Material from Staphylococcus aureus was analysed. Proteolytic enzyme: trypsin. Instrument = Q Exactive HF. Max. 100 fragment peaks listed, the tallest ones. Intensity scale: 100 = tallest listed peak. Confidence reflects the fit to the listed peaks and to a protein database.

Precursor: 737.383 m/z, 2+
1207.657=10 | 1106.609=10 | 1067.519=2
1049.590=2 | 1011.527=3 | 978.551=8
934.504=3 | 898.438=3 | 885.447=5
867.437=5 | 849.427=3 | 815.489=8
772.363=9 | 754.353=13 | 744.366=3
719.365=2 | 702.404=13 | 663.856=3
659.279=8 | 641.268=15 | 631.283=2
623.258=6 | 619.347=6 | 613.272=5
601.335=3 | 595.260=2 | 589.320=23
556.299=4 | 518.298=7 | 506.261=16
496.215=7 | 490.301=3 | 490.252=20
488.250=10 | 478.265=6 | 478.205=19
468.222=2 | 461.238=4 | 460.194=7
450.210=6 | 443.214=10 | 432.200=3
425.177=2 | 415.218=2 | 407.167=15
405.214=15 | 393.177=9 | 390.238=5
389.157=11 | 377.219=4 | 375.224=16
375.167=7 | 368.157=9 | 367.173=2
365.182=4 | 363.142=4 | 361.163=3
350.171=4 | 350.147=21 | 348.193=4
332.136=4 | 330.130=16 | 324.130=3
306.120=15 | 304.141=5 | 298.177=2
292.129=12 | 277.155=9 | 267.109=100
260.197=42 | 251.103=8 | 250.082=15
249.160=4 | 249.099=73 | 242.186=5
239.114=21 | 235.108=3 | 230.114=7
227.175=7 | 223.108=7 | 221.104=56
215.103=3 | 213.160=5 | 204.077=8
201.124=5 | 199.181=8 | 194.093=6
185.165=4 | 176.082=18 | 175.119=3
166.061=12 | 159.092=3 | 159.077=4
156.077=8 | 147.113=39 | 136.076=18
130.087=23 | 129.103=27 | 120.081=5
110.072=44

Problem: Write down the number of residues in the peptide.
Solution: Residues: 13.

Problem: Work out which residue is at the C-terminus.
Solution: K = lysine.

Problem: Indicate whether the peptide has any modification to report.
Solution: No modifications to list.

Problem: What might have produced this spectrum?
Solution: EHTGAYLIVDDLK
Confidence: almost certain, 99%
Close rivals: none found

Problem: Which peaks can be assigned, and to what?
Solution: 110.072: immonium H; 129.103: y1-H2O; 130.087: y1-NH3; 136.076: immonium Y; 147.113: y1; 159.077: internal TG; 185.165: internal IV-CO; 199.181: internal LI-CO; 213.160: internal IV; 215.103: internal VD; 227.175: internal LI; 230.114: internal TGA; 235.108: internal AY; 239.114: a2; 242.186: y2-H2O; 249.099: b2-H2O; 249.160: internal YL-CO; 260.197: y2; 267.109: b2; 277.155: internal YL; 292.129: internal GAY; 330.130: internal VDD; 348.193: internal AYL; 350.147: b3-H2O; 367.173: internal HTGA; 368.157: b3; 375.224: y3; 390.238: internal YLI; 393.177: internal TGAY; 405.214: internal GAYL; 407.167: b4-H2O; 425.177: b4; 443.214: internal IVDD; 468.222: a5; 478.205: b5-H2O; 490.252: y4; 496.215: b5; 589.320: y5; 631.283: a6; 641.268: b6-H2O; 659.279: b6; 663.856: y12-H2O^2; 702.404: y6; 744.366: a7; 754.353: b7-H2O; 772.363: b7; 815.489: y7; 867.437: b8-H2O; 885.447: b8; 978.551: y8; 1049.590: y9; 1106.609: y10; 1207.657: y11

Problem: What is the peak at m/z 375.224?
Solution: The ion observed at m/z 375.224 is y3. It represents the last 3 residues (DLK), charge 1+.

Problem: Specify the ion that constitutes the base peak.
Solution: The signal at m/z 267.109 is annotated b2: the first 2 residues (EH), charge 1+.

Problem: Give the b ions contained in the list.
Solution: b2, b3, b4, b5, b6, b7 and b8.

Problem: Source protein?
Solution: DegV domain-containing protein (P0A0N2), residues 154 to 166 (other genes whose proteins hold it: 9).